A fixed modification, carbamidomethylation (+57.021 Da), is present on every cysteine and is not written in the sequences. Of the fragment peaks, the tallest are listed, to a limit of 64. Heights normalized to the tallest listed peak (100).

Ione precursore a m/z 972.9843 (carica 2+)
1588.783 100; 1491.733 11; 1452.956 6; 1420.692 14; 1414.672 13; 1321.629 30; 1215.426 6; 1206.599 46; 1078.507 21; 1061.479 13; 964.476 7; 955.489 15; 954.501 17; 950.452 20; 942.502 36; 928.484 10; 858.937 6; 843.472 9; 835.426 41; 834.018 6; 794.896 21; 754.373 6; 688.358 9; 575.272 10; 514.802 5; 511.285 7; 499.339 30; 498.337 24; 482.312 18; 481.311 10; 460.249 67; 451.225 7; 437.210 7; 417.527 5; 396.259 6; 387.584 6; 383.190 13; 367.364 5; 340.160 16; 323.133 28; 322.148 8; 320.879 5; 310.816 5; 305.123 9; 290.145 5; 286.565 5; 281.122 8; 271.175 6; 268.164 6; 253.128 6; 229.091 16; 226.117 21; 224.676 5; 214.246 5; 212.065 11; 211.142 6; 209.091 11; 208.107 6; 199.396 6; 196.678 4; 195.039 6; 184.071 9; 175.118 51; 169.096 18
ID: NNKPAVDKQDFLDAVDR (very high)
Formula: C83H133N25O29
Calculated monoisotopic mass: 1943.9701 Da
Error: -8.3 ppm
Intensity explained: 59%
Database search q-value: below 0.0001
Protein match: ATP-dependent zinc metalloprotease FtsH (ftsH, A5FGN4)
Precursor neutral mass: 1943.954 Da
Residues whose order the peaks leave open: A14-V15
Fragment matches:
1588.783 100 y14; 1491.733 11 y13; 1452.956 6 ?; 1420.692 14 y12; 1414.672 13 ?; 1321.629 30 y11; 1215.426 6 ?; 1206.599 46 y10; 1078.507 21 y9; 1061.479 13 y9-NH3; 964.476 7 precursor-NH3²⁺; 955.489 15 ?; 954.501 17 ?; 950.452 20 y8; 942.502 36 ?; 928.484 10 ?; 858.937 6 y15²⁺; 843.472 9 ?; 835.426 41 y7; 834.018 6 ?; 794.896 21 y14²⁺; 754.373 6 ?; 688.358 9 y6; 575.272 10 y5; 514.802 5 ?; 511.285 7 int. PAVDK; 499.339 30 ?; 498.337 24 ?; 482.312 18 ?; 481.311 10 ?; 460.249 67 y4; 451.225 7 ?; 437.210 7 b4-NH3; 417.527 5 ?; 396.259 6 int. KPAV; 387.584 6 ?; 383.190 13 int. PAVD; 367.364 5 ?; 340.160 16 b3-NH3; 323.133 28 ?; 322.148 8 ?; 320.879 5 ?; 310.816 5 ?; 305.123 9 ?; 290.145 5 y2; 286.565 5 ?; 281.122 8 ?; 271.175 6 ?; 268.164 6 int. PAV; 253.128 6 ?; 229.091 16 b2; 226.117 21 ?; 224.676 5 ?; 214.246 5 ?; 212.065 11 b2-NH3; 211.142 6 ?; 209.091 11 ?; 208.107 6 ?; 199.396 6 ?; 196.678 4 ?; 195.039 6 ?; 184.071 9 ?; 175.118 51 y1; 169.096 18 int. PA

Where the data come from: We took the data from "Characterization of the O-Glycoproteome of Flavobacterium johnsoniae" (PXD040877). The sample comes from Flavobacterium johnsoniae UW101. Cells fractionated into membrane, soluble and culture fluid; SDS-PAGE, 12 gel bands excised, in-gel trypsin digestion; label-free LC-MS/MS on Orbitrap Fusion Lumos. Sample conditions: strain: UW101; material: soluble fraction; extract: SDS-PAGE gel bands, trypsin digest. The protease here was trypsin. Source instrument: Orbitrap Fusion Lumos.